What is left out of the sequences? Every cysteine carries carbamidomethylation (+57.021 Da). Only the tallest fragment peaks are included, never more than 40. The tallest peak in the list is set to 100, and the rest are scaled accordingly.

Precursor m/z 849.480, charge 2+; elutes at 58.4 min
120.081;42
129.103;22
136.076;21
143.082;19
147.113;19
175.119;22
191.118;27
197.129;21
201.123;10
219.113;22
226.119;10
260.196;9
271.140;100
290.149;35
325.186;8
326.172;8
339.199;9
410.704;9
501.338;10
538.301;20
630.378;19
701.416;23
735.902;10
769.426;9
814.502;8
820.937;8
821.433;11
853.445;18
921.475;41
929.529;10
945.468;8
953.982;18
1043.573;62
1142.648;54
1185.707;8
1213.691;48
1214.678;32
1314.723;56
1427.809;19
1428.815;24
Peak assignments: 147.113 [y1+ +K]; 260.196 [y2+ +L]; 501.338 [y4+ +QL]; 630.378 [y5+ +E]; 701.416 [y6+ +A]; 814.502 [y7+ +I]; 929.529 [y8+ +D]; 1043.573 [y9+ +N]; 1142.648 [y10+ +V]; 1213.691 [y11+ +A]; 1314.723 [y12+ +T]; 1427.809 [y13+ +I]; 143.082 [b2+ +AA]; 271.140 [b3+ +Q]; 769.426 [b8+]; 129.103 [y1-H2O+]; 538.301 [b6-H2O+]; 1428.815 [y13+ isotope]
Candidate: AAQITAVNDIAEQLLK (90%)
Mods: none | Molecular formula: C74H128N20O25 | Calculated mass: 1696.9359 Da | Intensity explained: 57% | Cleavages seen: 13 of 15 | Organism: Homo sapiens | Residues whose order the peaks leave open: Q13-L14

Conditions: Sample: Homo sapiens. Fragmentation type: HCD.